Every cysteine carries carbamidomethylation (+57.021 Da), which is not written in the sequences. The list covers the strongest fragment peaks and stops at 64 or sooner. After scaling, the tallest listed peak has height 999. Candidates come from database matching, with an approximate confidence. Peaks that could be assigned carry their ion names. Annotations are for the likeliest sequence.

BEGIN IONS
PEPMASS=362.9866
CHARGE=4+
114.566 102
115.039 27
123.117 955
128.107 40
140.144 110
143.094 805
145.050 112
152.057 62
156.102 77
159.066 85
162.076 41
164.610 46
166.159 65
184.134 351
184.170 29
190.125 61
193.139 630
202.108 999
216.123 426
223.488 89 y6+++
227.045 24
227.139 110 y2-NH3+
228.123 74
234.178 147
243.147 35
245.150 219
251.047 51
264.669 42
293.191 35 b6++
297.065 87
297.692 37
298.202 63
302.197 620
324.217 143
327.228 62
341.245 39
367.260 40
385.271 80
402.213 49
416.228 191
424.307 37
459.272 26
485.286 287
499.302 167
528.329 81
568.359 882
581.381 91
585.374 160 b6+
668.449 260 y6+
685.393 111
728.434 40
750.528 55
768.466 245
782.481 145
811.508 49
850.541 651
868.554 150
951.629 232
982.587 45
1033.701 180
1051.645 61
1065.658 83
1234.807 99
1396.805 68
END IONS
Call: KGKTAVPVAKPKPK [60%]
Neutral mass: 1447.917 Da

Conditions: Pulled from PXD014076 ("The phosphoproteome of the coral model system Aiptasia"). Sample: Exaiptasia diaphana. Recorded for this sample: material: whole anemones; extract: TiO2 phosphopeptide enrichment after high pH fractionation. The proteins were cleaved with trypsin. Fragments with a clear isotope pattern were recalculated as singly charged ions.